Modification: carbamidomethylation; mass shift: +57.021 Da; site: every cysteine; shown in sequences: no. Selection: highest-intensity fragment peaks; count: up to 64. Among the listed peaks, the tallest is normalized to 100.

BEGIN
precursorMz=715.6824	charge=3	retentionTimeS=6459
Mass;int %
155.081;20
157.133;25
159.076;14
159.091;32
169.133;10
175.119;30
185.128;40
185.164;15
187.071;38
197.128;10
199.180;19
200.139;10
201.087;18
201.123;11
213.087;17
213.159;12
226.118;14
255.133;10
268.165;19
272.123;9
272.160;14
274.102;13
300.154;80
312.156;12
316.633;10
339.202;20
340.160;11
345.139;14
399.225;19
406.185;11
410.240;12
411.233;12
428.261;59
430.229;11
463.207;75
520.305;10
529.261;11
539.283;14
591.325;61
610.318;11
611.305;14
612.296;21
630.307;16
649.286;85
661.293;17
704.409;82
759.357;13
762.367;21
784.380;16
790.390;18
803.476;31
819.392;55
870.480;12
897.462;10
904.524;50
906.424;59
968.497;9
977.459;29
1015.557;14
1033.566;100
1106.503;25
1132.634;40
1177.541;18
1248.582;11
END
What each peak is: y1 at 175.119, y3 at 406.185, y4 at 463.207, y5 at 649.286, y6 at 762.367, y7 at 819.392, y8 at 906.424, y9 at 977.459, y10 at 1106.503, y11 at 1177.541, y12 at 1248.582, b2 at 185.128, b3 at 272.160, b6 at 529.261, b7 at 630.307, b9 at 784.380, b10 at 897.462, b11 at 968.497, y5-NH3^2 at 316.633, b7-H2O at 612.296, a2 at 157.133, int PGL at 268.165, int AAE at 272.123, int ASD at 274.102, int PGLA at 339.202, int ASDA at 345.139, int PGLAA at 410.240, int PGLAAE at 539.283, immonium W at 159.091
Rank 1: LASDAATPGLAAEASGLWGCAR
Est. probability: 99%
Mods: only the fixed ones | Backbone bonds with an ion: 16 of 21 | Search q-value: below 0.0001 | From protein: Phosphopentomutase (deoB, Q5LPC0) | Taxon: Ruegeria pomeroyi | Observed mass: 2144.025 Da | Order not fixed by the main ion series: L1-A2, D4-A6, P8-G9, C20-A21

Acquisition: Species in the dataset: Alteromonas macleodii and Ruegeria pomeroyi DSS-3. Experimental condition: strain: DSS-3; material: cells; medium: acetate. The peptides come from proteins digested with trypsin. Source instrument: Orbitrap Fusion.